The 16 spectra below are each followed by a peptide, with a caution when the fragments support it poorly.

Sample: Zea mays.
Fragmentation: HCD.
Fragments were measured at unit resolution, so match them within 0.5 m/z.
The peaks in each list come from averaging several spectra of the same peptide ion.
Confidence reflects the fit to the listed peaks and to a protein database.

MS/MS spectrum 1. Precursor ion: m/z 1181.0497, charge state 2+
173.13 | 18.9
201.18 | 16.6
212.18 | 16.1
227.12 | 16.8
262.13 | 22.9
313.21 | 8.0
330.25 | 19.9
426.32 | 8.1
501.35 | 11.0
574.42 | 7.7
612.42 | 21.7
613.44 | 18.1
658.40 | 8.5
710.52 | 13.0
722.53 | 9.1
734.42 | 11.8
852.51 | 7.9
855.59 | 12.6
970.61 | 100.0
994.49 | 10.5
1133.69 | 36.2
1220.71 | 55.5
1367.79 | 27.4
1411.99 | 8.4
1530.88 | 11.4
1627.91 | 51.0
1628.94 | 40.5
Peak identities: 970.61 y9; 1133.69 y10; 1220.71 y11; 1367.79 y12; 1530.88 y13; 1627.91 y14; 262.13 b3; 734.42 b7; 994.49 b9; 855.59 y8-H2O; 1628.94 y14 isotope
ID: SSSLEDDPYFSYPNLFSAPKP 90%
Modifications: none; Calculated mass: 2360.0849 Da; Intensity explained: 64%; Order taken from the database: L4-D7, P13-P21

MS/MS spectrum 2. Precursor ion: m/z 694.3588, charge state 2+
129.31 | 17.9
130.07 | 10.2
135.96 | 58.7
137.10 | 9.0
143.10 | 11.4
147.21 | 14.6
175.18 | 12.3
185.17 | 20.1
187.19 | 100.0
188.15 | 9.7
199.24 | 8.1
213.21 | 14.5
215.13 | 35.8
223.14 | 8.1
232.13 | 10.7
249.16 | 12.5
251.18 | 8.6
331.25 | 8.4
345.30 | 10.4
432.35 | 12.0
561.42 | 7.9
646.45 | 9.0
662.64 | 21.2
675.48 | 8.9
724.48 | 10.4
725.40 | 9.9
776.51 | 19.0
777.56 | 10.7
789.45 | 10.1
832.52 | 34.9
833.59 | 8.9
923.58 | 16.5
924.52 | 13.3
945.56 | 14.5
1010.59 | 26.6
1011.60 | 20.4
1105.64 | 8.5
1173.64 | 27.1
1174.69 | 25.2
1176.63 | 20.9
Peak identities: 147.21 y1; 331.25 y3; 432.35 y4; 561.42 y5; 675.48 y6; 776.51 y7; 923.58 y8; 1010.59 y9; 1173.64 y10; 215.13 b2; 187.19 a2; 135.96 imm(Y); 777.56 y7 isotope; 1011.60 y9 isotope; 1174.69 y10 isotope
ID: TLYSFTNETLAK 99%
Modifications: none; Calculated mass: 1386.7031 Da; Intensity explained: 55%; Order taken from the database: T1-L2, L10-A11

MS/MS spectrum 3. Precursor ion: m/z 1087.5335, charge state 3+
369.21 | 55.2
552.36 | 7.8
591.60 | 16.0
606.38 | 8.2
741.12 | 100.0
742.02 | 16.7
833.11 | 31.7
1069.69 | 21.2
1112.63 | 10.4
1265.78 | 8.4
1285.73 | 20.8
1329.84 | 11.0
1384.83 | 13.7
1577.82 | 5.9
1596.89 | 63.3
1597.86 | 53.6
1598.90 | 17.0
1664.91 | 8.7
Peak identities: 552.36 y4; 1069.69 y8; 1285.73 y10; 1384.83 y11; 1596.89 y13; 369.21 b3; 741.12 b14++; 1664.91 b16; 833.11 b16++; 1597.86 y13 isotope
ID: RPDPGSDHSIFVGDLAPDVTDYLLQETFR 90%
Modifications: none; Calculated mass: 3259.5786 Da; Intensity explained: 80%; Order taken from the database: R1-D3, P4-D14, L15-A16, P17-D18, T20-D21, Y22-Q25, E26-R29

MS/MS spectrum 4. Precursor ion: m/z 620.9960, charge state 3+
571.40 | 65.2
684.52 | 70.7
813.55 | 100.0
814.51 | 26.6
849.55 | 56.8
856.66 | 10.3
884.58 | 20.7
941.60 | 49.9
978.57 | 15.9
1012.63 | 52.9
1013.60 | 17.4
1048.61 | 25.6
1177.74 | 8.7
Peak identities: 849.55 y7; 1048.61 y10; 1177.74 y11; 571.40 b5; 684.52 b6; 813.55 b7; 884.58 b8; 941.60 b9; 1012.63 b10; 814.51 b7 isotope; 1013.60 b10 isotope
ID: TRAELLEAGAVEMLTEK 90%
Modifications: none; Calculated mass: 1859.9663 Da; Intensity explained: 95%; Order taken from the database: T1-L5, V11-K17

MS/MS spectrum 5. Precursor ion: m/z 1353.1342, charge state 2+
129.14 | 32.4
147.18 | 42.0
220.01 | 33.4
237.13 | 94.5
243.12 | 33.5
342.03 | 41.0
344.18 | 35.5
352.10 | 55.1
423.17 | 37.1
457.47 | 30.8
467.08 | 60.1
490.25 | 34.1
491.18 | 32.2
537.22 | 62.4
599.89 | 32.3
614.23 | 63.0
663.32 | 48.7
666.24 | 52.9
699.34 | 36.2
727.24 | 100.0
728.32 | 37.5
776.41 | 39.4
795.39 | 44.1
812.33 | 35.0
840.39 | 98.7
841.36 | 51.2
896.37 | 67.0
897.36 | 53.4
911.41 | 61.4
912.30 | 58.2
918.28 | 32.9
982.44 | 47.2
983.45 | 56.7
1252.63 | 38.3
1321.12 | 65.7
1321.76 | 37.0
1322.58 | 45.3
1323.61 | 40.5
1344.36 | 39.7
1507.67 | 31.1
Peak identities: 147.18 y1; 423.17 y3; 537.22 y4; 666.24 y5; 795.39 y6; 896.37 y7; 1252.63 y10; 1323.61 y11; 1507.67 y13; 237.13 b2; 352.10 b3; 467.08 b4; 614.23 b5; 727.24 b6; 840.39 b7; 911.41 b8; 982.44 b9; 129.14 y1-H2O; 699.34 a6; 812.33 a7; 1344.36 parent-H2O++; 728.32 b6 isotope; 841.36 b7 isotope
ID: VHDDM(+15.99)LLAASEALAQ(+0.98)QVTEENFEK 55%; else VHDDM(+15.99)LLAASEALAQQ(+0.98)VTEENFEK 45%
The fragments leave the site open.

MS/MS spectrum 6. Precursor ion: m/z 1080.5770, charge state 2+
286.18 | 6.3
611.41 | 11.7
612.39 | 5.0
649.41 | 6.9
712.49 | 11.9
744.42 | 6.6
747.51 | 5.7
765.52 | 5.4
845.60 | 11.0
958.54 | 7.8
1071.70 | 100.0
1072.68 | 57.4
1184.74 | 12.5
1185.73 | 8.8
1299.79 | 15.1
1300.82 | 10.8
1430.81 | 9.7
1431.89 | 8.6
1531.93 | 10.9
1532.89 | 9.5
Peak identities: 845.60 y9; 1184.74 y12; 1299.79 y13; 1430.81 y14; 1531.93 y15; 611.41 b6-H2O; 712.49 b7-H2O; 958.54 b9-H2O; 1185.73 y12 isotope; 1300.82 y13 isotope; 1431.89 y14 isotope; 1532.89 y15 isotope
ID: TILATETMDIPEGVTVTVAAK 90%
Modifications: none; Calculated mass: 2159.1395 Da; Intensity explained: 40%; Order taken from the database: T1-E6, I10-E12, G13-K21

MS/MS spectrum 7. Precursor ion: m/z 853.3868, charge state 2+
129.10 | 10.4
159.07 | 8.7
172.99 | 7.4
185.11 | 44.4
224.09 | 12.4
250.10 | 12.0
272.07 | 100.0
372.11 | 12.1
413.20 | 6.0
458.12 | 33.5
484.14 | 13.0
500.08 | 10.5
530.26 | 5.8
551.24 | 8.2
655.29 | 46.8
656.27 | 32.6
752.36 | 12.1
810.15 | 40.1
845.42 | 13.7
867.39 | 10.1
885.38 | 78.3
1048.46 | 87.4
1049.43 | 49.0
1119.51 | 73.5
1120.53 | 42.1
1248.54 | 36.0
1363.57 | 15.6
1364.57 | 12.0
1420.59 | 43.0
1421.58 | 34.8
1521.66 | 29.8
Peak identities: 272.07 y2; 484.14 y4; 655.29 y6; 885.38 y8; 1048.46 y9; 1119.51 y10; 1248.54 y11; 1363.57 y12; 1420.59 y13; 1521.66 y14; 810.15 y15++; 185.11 b2; 458.12 b5; 752.36 y7-H2O; 867.39 y8-H2O; 551.24 y10-H2O++; 1049.43 y9 isotope; 1120.53 y10 isotope; 1364.57 y12 isotope; 1421.58 y13 isotope
ID: SPTGDEAYN(+0.98)DNGLVPR 50%; else SPTGDEAYNDN(+0.98)GLVPR 50%
The fragments leave the site open.

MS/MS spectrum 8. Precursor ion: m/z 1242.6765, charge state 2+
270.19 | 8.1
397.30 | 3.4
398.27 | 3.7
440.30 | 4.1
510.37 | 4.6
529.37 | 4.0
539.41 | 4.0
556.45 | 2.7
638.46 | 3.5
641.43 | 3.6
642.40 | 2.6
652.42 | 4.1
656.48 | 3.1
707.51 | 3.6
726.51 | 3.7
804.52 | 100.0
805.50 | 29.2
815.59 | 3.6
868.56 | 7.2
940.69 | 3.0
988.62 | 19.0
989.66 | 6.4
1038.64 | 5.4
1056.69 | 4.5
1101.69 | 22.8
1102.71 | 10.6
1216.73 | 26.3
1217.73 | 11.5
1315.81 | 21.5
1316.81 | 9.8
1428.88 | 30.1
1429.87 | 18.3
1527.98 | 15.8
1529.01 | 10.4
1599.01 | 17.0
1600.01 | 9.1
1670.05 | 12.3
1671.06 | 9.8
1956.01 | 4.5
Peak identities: 707.51 y7; 804.52 y8; 988.62 y10; 1101.69 y11; 1216.73 y12; 1315.81 y13; 1428.88 y14; 1527.98 y15; 1599.01 y16; 1670.05 y17; 1956.01 y21; 529.37 b6; 815.59 b10; 1056.69 b13; 270.19 b3-H2O; 440.30 b5-H2O; 726.51 b9-H2O; 868.56 b11-H2O; 1038.64 b13-H2O; 805.50 y8 isotope; 989.66 y10 isotope; 1102.71 y11 isotope; 1217.73 y12 isotope; 1316.81 y13 isotope; 1429.87 y14 isotope; 1529.01 y15 isotope; 1600.01 y16 isotope; 1671.06 y17 isotope
ID: SSILGAGTGAAAVLVDLLAPGAAGEFR 90%
Modifications: none; Calculated mass: 2483.3384 Da; Intensity explained: 92%; Order taken from the database: S1-A6, G7-A10, L18-A19, G21-R27

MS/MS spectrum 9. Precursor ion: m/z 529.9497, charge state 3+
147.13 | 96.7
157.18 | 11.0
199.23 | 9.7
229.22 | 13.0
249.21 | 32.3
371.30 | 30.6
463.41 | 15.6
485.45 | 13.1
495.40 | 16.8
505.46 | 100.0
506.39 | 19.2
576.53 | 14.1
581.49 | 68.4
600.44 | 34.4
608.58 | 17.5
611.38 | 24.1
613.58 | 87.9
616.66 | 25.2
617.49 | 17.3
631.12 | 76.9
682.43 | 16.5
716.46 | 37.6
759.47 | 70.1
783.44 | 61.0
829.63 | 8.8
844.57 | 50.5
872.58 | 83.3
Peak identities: 147.13 y1; 829.63 y7; 495.40 y8++; 371.30 b3; 759.47 b6; 872.58 b7; 505.46 b8++; 229.22 y2-NH3; 613.58 b10-H2O++; 716.46 y6 or y12++
ID: RTLLDC(+57.02)LHM(+15.99)SVVK 99%
Modifications: carbamidomethylation on C6 and oxidation on M9; Calculated mass: 1586.8273 Da; Intensity explained: 52%; Order taken from the database: R1-L3, L4-D5, M9-V12

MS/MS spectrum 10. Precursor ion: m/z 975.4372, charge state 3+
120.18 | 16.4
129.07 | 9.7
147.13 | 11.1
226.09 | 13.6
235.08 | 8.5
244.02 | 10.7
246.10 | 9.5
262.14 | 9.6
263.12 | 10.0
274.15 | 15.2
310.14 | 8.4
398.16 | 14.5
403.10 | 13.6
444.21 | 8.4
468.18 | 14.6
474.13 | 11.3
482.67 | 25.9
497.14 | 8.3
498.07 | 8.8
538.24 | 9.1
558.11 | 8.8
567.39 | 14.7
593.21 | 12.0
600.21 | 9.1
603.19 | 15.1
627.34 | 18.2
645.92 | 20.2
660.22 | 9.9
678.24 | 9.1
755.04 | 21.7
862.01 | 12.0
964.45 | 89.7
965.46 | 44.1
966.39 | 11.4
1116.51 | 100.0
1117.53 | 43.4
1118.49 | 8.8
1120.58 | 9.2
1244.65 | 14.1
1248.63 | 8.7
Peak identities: 147.13 y1; 310.14 y2; 468.18 y4; 567.39 y5; 964.45 y9; 482.67 y9++; 1120.58 y11; 862.01 y17++; 274.15 b2; 403.10 b3; 474.13 b4; 603.19 b5; 129.07 y1-H2O; 246.10 a2; 120.18 imm(F); 965.46 y9 isotope
ID: SWEAEQGNANDPGADFDGVPSNVVSAYK 90%
Modifications: none; Calculated mass: 2923.2897 Da; Intensity explained: 45%; Order taken from the database: S1-W2, Q6-D11, P12-D17, G18-V19, P20-V23, S25-A26

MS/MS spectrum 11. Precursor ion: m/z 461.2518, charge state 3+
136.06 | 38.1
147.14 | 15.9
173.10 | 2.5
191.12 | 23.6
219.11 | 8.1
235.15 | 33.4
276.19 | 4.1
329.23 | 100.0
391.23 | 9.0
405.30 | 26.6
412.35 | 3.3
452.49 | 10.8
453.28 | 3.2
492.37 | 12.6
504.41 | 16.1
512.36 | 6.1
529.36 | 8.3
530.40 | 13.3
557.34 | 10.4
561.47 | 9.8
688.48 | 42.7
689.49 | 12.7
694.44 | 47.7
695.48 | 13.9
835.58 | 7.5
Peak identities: 329.23 y3; 694.44 y6; 391.23 b4; 504.41 b5; 688.48 b7; 835.58 b8; 529.36 y5-H2O; 530.40 y5-NH3; 689.49 b7 isotope; 695.48 y6 isotope
ID: VPHGLLAFSMGPR 90%
Modifications: none; Calculated mass: 1380.7336 Da; Intensity explained: 57%; Order taken from the database: V1-G4, L6-A7, S9-M10, G11-R13

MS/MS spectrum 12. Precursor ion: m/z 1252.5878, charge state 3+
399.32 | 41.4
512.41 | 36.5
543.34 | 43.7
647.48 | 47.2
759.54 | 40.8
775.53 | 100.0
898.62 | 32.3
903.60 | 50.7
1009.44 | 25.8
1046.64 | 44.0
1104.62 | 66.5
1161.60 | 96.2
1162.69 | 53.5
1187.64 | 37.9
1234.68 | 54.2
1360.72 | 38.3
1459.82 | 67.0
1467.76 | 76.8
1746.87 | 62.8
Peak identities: 775.53 y7; 903.60 y8; 1104.62 y10; 1467.76 y13; 399.32 b3; 512.41 b4; 1046.64 b9; 1161.60 b10; 1459.82 b13; 1746.87 b16; 1360.72 a12; 1162.69 b10 isotope
ID: RIELFDTGNDQVAEGTPVQM(+15.99)ASEM(+15.99)SNQELISTGR 90%
Modifications: oxidation on M20 and oxidation on M24; Calculated mass: 3754.7414 Da; Intensity explained: 72%; Order taken from the database: R1-E3, F5-N9, Q11-A13, E14-T16, P17-A21, S22-M24, S25-N26, E28-R34

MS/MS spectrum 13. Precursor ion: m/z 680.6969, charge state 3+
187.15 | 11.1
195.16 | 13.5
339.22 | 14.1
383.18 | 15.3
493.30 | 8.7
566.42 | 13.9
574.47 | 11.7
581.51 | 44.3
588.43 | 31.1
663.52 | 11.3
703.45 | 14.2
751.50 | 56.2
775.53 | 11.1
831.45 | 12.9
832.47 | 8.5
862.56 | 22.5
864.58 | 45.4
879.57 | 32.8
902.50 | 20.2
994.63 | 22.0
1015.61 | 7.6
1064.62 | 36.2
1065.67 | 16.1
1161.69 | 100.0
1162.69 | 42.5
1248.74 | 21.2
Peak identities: 588.43 y5; 751.50 y6; 864.58 y7; 1064.62 y9; 1161.69 y10; 581.51 y10++; 1248.74 y11; 879.57 b8; 775.53 b7-NH3; 862.56 b8-NH3; 1065.67 y9 isotope; 1162.69 y10 isotope
ID: THVLNNLSPAELYEQAIK 90%
Modifications: none; Calculated mass: 2039.0688 Da; Intensity explained: 71%; Order taken from the database: T1-L7, A10-E11, E14-K18

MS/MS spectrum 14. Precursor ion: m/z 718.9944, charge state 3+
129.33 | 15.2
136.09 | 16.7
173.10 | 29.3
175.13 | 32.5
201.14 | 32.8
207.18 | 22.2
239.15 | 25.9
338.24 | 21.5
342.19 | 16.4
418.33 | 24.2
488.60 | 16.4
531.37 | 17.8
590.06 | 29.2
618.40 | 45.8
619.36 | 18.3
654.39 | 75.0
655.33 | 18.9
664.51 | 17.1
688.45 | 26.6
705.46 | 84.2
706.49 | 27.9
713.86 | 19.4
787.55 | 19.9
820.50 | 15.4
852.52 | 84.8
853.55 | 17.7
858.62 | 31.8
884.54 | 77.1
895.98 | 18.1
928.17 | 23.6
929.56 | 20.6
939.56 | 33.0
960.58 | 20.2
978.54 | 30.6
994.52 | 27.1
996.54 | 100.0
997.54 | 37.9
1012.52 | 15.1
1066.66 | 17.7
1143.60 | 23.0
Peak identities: 175.13 y1; 418.33 y3; 531.37 y4; 618.40 y5; 705.46 y6; 852.52 y7; 939.56 y8; 996.54 y9; 1143.60 y10; 239.15 b2; 338.24 b3; 654.39 b6; 1012.52 b10; 688.45 y6-NH3; 978.54 y9-H2O; 820.50 b8-H2O; 994.52 b10-H2O; 619.36 y5 isotope; 655.33 b6 isotope; 706.49 y6 isotope; 853.55 y7 isotope; 997.54 y9 isotope
ID: THVSNDPSSSFGSFSSLQDR 99%
Modifications: none; Calculated mass: 2153.9614 Da; Intensity explained: 64%; Order taken from the database: T1-H2, S4-D6, P7-S10, Q18-D19

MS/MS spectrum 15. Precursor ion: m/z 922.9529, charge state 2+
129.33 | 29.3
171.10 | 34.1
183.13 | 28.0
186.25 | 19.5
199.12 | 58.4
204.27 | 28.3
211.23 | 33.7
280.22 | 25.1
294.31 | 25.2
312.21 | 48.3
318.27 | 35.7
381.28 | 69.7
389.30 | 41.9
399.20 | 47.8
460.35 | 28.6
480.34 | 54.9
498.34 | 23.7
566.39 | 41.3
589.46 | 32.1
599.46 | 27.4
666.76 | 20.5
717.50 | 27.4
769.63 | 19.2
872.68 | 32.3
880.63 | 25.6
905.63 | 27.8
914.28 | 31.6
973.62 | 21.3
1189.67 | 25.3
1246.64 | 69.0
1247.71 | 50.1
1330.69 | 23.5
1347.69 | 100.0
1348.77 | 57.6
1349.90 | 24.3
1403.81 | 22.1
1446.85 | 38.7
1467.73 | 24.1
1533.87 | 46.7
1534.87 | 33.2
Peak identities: 204.27 y2; 318.27 y3; 389.30 y4; 460.35 y5; 589.46 y6; 717.50 y7; 973.62 y9; 1189.67 y11; 1246.64 y12; 1347.69 y13; 1446.85 y14; 1533.87 y15; 199.12 b2; 312.21 b3; 399.20 b4; 498.34 b5; 599.46 b6; 129.33 y1-H2O; 186.25 y2-H2O; 1330.69 y13-NH3; 294.31 b3-H2O; 381.28 b4-H2O; 480.34 b5-H2O; 171.10 a2; 872.68 y17++ or b9; 914.28 parent-H2O++; 1247.71 y12 isotope; 1348.77 y13 isotope; 1534.87 y15 isotope
ID: TPISVTGSEQQQEAANGK 99%
Modifications: none; Calculated mass: 1843.8912 Da; Intensity explained: 80%; Order taken from the database: T1-P2, S8-E9, G17-K18

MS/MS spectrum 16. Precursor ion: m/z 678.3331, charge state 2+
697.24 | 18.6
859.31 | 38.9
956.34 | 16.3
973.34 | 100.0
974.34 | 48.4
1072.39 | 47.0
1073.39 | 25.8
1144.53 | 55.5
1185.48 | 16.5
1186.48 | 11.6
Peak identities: 859.31 y7; 973.34 y8; 1072.39 y9; 1185.48 y10; 956.34 y8-NH3; 974.34 y8 isotope; 1073.39 y9 isotope; 1186.48 y10 isotope
ID: VALVNYGEDYGR 90%
Modifications: none; Calculated mass: 1354.6517 Da; Intensity explained: 80%; Order taken from the database: V1-A2, Y6-R12